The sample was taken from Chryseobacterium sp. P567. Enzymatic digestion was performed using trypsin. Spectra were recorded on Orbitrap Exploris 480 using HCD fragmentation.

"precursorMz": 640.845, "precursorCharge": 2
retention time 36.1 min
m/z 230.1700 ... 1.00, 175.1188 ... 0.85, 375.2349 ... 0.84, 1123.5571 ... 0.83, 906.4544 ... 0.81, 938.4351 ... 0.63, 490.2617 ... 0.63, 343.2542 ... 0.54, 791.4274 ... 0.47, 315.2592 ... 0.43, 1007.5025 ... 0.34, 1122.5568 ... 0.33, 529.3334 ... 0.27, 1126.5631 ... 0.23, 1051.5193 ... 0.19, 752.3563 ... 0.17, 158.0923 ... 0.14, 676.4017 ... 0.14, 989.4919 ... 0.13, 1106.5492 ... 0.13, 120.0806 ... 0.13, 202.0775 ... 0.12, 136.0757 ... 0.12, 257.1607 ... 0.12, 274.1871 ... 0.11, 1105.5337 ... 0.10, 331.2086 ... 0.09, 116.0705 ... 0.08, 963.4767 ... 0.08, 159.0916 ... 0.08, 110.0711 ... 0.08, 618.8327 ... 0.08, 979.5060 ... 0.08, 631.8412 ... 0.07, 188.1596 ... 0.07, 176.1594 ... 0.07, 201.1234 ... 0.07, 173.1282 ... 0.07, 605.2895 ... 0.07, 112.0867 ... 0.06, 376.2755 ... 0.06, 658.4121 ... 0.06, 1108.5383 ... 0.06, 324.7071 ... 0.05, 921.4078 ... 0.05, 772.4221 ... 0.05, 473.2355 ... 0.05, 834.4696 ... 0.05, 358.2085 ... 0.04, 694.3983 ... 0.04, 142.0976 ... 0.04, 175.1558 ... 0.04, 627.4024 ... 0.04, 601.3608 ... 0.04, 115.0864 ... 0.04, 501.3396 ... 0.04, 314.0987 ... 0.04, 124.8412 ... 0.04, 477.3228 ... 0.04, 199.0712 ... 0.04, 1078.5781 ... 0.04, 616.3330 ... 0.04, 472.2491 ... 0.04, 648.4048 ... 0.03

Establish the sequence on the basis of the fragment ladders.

Neutral precursor mass: 1279.675 Da, from m/z 640.845 at charge 2+.

The y series goes from the C-terminus, and its starting value is water plus a proton (19.018):
y1 175.1188: +156.1010 = R
y2 274.1871: +99.0683 = V
y3 375.2349: +101.0478 = T
y4 490.2617: +115.0268 = D
y5 605.2895: +115.0278 = D
y6 752.3563: +147.0668 = F
y7 938.4351: +186.0788 = W
From the final y ion to the whole peptide (MH+): 342.25 = L/I with the terminal +229.16

Series: b; read from: N-terminus; start: a proton (1.007):
b1 343.2542: +342.2469 = L/I with the terminal +229.16
b2 529.3334: +186.0792 = W
b3 676.4017: +147.0683 = F
b4 791.4274: +115.0257 = D
b5 906.4544: +115.0270 = D
b6 1007.5025: +101.0481 = T
Delta mass, final b ion to full peptide (MH+ minus water): 255.17 = possibly R + V

Matched peptide: (+229.16)-IWFDDTVR. Calculated mass: 1279.676 Da. Telling L from I takes more than these masses.

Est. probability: 99%
Fragment ions:
- immonium R-17, 112.0867
- immonium F, 120.0806
- y1-17, 158.0923
- immonium W, 159.0916
- int. TV-28, 173.1282
- y1, 175.1188
- int. TV, 201.1234
- cleaved tag, 230.1700
- y2-17, 257.1607
- y2, 274.1871
- a1, 315.2592
- b1, 343.2542
- y3-17, 358.2085
- y3, 375.2349
- y4-18, 472.2491
- y4-17, 473.2355
- y4, 490.2617
- a2, 501.3396
- b2, 529.3334
- y5, 605.2895
- parent-18(2+), 631.8412
- a3, 648.4048
- b3, 676.4017
- y6, 752.3563
- b4, 791.4274
- b5, 906.4544
- y7-17, 921.4078
- y7, 938.4351
- a6, 979.5060
- b6-18, 989.4919
- b6, 1007.5025